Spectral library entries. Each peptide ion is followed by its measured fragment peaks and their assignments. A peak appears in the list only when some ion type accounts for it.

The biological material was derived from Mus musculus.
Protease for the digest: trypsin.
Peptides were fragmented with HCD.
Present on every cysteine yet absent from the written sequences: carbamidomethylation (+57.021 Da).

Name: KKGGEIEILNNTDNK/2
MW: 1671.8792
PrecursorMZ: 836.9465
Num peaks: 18
129.102 100 y(1)-H2O
130.086 10 y(1)-NH3
147.113 15 y(1)
240.171 10 b(2)-NH3
244.130 19 y(2)-NH3
261.155 44 y(2)
342.176 11 int(LNN)
477.227 10 y(4)
591.273 16 y(5)
613.364 16 b(6)
705.318 19 y(6)
772.902 14 y(14)++
818.405 12 y(7)
855.490 17 b(8)
931.483 32 y(8)
968.572 11 b(9)
1416.686 14 y(13)
1508.762 11 b(14)-H2O
Reliability: 99%